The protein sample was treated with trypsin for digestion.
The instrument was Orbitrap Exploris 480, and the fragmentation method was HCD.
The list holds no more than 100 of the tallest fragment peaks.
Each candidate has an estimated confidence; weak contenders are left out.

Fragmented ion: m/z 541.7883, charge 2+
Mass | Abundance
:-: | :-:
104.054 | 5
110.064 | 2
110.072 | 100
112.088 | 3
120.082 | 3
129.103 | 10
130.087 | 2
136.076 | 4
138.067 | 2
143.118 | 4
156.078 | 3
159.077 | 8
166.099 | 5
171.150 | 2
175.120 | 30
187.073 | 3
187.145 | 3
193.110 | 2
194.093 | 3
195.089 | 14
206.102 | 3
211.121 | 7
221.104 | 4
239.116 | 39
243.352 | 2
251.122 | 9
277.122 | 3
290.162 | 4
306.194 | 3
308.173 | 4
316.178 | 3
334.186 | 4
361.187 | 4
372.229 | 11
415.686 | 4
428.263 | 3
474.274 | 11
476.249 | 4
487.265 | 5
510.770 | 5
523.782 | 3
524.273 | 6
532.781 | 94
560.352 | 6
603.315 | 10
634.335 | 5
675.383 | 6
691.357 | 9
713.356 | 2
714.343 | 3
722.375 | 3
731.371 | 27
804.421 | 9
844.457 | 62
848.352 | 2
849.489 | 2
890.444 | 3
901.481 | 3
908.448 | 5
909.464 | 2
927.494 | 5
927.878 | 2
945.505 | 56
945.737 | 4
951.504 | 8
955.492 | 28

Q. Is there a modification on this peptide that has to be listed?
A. No, none.

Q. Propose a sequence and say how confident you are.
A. HTIQELADR
Certainty: 0.99

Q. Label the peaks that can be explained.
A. H immonium (110.07); R-17 immonium (112.09); internal AD-28 (159.08); y1 (175.12); internal AD (187.07); a2 (211.12); b2-18 (221.10); b2 (239.12); b3-18 (334.19); y3 (361.19); y4 (474.27); precursor-18(2+) (532.78); y5 (603.32); y6-18 (713.36); y6-17 (714.34); b6 (722.38); y6 (731.37); y7 (844.46); b8-18 (890.44); b8 (908.45); y8-18 (927.49); y8 (945.51)

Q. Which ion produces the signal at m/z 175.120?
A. The peak at m/z 175.120 is y1: the last residue (R), charge 1+.

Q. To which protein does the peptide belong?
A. Uncharacterized protein (C3Y92_06725, A0A4P6HJB7, Solidesulfovibrio carbinolicus), residues 50 to 58.

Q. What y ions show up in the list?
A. y1, y3, y4, y5, y6, y7 and y8.

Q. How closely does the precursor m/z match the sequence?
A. Referenced to the computed m/z of 541.7831, the error is +9.6 ppm.